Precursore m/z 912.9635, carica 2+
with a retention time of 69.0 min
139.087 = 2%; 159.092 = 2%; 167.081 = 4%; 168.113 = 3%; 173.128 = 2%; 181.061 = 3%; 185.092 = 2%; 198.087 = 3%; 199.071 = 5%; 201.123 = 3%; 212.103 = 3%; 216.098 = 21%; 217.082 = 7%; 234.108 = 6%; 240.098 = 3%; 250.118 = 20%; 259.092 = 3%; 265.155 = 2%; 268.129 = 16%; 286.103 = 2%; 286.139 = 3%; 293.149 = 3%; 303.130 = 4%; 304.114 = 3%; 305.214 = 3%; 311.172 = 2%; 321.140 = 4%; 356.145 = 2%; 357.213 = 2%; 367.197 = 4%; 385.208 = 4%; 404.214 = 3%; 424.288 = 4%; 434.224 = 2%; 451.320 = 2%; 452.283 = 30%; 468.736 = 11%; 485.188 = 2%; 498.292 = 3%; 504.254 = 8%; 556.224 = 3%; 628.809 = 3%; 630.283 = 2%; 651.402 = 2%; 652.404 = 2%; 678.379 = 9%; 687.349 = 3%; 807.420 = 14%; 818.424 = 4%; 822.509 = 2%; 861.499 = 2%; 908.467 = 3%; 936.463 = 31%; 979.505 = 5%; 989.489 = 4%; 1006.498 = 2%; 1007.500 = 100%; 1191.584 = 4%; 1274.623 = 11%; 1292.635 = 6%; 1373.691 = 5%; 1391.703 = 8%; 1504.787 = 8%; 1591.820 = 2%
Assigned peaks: {"167.081": "internal-PS-H2O", "173.128": "internal-TV-CO", "185.092": "internal-PS", "201.123": "internal-TV", "216.098": "y2-H2O", "217.082": "y2-NH3", "234.108": "y2", "259.092": "internal-EE", "268.129": "internal-PST-H2O", "286.139": "internal-PST", "303.130": "y3-H2O", "304.114": "y3-NH3", "305.214": "tag ion", "321.140": "y3", "356.145": "internal-PEE", "385.208": "internal-PSTV", "424.288": "a1", "434.224": "y4", "452.283": "b1", "485.188": "internal-PEEE", "498.292": "internal-PSTVL", "556.224": "internal-PEEEA", "678.379": "b3", "807.420": "b4", "818.424": "y8", "908.467": "a5", "936.463": "b5", "979.505": "a6", "989.489": "b6-H2O", "1007.500": "b6", "1191.584": "b8", "1274.623": "b9-H2O", "1292.635": "b9", "1373.691": "b10-H2O", "1391.703": "b10", "1504.787": "b11", "1591.820": "b12"}
Candidate peptides: {"[TMTpro]-FPEEEAPSTVLSQS": "99%"}
Modified residues: a TMTpro tag on the N-terminus
Intensity explained: 77%
Backbone bonds with an ion: 10 of 13
Precursor neutral mass: 1823.912 Da

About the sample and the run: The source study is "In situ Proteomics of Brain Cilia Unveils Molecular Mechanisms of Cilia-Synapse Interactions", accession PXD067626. Source species: Mus musculus. Sample details: extract: streptavidin-enriched biotinylated proteins; fraction: fraction 2. The sample was digested using trypsin. Fragment ions were generated by HCD.